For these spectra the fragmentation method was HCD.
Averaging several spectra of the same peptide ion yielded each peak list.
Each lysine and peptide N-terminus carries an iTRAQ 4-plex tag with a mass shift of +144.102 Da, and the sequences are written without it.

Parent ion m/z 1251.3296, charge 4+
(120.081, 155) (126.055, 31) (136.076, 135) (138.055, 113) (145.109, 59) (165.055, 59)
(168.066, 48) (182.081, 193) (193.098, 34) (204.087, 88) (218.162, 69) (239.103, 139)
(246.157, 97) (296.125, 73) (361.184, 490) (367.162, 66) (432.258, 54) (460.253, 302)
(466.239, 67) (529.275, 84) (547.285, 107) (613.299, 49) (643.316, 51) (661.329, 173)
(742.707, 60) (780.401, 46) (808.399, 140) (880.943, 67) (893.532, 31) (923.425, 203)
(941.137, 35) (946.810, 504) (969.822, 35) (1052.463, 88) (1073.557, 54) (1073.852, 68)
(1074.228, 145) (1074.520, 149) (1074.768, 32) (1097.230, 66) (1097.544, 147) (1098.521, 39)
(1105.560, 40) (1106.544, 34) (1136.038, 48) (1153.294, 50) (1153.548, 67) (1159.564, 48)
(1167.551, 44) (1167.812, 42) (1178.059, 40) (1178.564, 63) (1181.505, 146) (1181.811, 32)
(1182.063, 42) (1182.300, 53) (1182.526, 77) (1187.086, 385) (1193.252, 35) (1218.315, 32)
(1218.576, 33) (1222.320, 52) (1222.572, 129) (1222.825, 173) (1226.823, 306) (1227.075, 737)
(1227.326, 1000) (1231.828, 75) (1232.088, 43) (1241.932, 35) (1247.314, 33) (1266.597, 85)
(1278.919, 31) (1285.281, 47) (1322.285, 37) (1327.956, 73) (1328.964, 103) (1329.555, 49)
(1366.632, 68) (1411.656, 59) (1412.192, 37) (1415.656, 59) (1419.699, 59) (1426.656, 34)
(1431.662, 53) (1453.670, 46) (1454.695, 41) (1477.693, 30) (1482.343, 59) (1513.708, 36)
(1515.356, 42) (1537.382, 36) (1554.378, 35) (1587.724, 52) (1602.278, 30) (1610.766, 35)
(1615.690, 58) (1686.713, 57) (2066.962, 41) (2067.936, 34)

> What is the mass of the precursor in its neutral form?
With 1.00728 as the proton mass, (m/z − 1.00728) × 4 = 5001.289 Da.

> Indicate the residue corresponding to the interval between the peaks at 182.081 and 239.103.
Gap 57.022: glycine (G), residue mass 57.021.

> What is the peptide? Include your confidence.
TDVSNFDEEFTGEAPTLS[Phospho]PPRDARPLTAAEQAAFRDFDFVAGGY
Assignment confidence: 90%
Other candidates: TDVSNFDEEFTGEAPT[Phospho]LSPPRDARPLTAAEQAAFRDFDFVAGGY [10%]
Positional isomers that this scan does not fully resolve.

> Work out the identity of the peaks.
imm(F)	120.081
imm(Y)	136.076
whole tag	145.109
y1	182.081
a1	218.162
y2	239.103
b1	246.157
y3	296.125
b2	361.184
y4	367.162
a3	432.258
b3	460.253
int. PPRD	466.239
b4-H2O	529.275
b4	547.285
y6	613.299
b5-H2O	643.316
b5	661.329
a6	780.401
b6	808.399
b7	923.425
y26^3+	946.810
b8	1052.463
y29^3+	1073.852
y22-NH3^2+	1178.564
b9	1181.505
y22^2+	1187.086
precursor-H3PO4^4+	1226.823
precursor-H3PO4^4+ M+1	1227.075
precursor-H3PO4^4+ M+2	1227.326
b22-H3PO4^2+	1266.597
y26^2+	1419.699
b13	1615.690
b14	1686.713

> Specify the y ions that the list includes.
y1, y2, y3, y4, y6, y22, y26 and y29.

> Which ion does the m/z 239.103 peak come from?
The ion y2 gives the peak at m/z 239.103; it corresponds to the last 2 residues (GY), charge 1+.

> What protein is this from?
Serine/threonine-protein kinase N1 (Pkn1, P70268), residues 903 to 946.